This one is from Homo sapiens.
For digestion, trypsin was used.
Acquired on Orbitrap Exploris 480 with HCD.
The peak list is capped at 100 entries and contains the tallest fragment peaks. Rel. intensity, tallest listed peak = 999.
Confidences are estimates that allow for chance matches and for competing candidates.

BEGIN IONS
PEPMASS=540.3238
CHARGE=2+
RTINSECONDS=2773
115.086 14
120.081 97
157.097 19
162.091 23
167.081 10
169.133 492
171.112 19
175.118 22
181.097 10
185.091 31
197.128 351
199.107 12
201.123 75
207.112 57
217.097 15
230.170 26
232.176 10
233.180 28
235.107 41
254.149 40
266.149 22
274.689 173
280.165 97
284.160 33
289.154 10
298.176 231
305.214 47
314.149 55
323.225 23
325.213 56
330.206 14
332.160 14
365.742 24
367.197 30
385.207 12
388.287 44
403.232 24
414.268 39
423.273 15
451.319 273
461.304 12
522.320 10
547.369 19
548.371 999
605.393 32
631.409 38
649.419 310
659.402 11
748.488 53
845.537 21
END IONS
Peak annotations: {"y1": 451.319, "y2": 548.371, "y3": 649.419, "y4": 748.488, "y5": 845.537, "y5²⁺": 423.273, "b2": 235.107, "b3": 332.160, "y3-H2O": 631.409, "y4-H2O²⁺": 365.742, "y5-H2O²⁺": 414.268, "b2-H2O": 217.097, "b3-H2O": 314.149, "a2": 207.112, "int(SP-CO)": 157.097, "int(SP-H2O)": 167.081, "int(PV-CO)": 169.133, "int(TP-CO)": 171.112, "int(TP-H2O)": 181.097, "int(SP)": 185.091, "int(PV)": 197.128, "int(TP)": 199.107, "int(VT)": 201.123, "int(SPV-H2O)": 266.149, "int(PVT-H2O)": 280.165, "int(SPV)": 284.160, "int(PVT)": 298.176, "int(SPVT)": 385.207, "imm(F)": 120.081, "cleaved tag": 305.214}
Call: FSPVTPK(+304.21) [99%]
Calculated mass: 1078.6347 Da
Precursor error: -1.6 ppm
Explained intensity: 85%
Cleavages seen: 5 of 6
Species: Homo sapiens
Measured neutral mass: 1078.633 Da